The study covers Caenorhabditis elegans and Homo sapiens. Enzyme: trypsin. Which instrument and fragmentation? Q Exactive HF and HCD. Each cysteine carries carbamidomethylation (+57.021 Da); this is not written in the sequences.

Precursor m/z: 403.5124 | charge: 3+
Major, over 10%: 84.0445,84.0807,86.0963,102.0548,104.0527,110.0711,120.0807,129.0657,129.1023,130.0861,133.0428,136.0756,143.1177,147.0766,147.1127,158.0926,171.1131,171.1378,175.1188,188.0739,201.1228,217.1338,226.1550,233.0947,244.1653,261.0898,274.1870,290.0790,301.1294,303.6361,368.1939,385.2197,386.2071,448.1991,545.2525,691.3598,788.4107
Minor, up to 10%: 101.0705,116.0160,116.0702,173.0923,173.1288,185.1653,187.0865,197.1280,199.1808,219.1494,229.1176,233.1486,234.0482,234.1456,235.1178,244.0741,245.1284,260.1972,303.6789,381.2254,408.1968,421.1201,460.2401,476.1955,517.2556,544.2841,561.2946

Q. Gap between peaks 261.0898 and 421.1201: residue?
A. The gap comes to 160.0303. The residue that fits is cysteine (C) with carbamidomethylation, residue mass 160.0306.

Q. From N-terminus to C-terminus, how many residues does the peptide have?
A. It contains 9 residues.

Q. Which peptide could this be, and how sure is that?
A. MECPFYHPK 99%

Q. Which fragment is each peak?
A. {"84.0445": "E-H2O immonium", "84.0807": "K-NH3 immonium", "102.0548": "E immonium", "104.0527": "M immonium", "110.0711": "H immonium", "120.0807": "F immonium", "129.1023": "y1-H2O", "130.0861": "y1-NH3", "133.0428": "C(cam) immonium", "136.0756": "Y immonium", "147.1127": "y1", "226.1550": "y2-H2O", "233.0947": "a2", "244.1653": "y2", "261.0898": "b2", "381.2254": "y3", "421.1201": "b3", "448.1991": "FYH internal", "544.2841": "y4", "545.2525": "PFYH internal", "691.3598": "y5", "788.4107": "y6"}

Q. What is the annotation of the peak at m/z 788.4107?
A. Assignment for m/z 788.4107: y6, i.e. the last 6 residues (PFYHPK), charge 1+.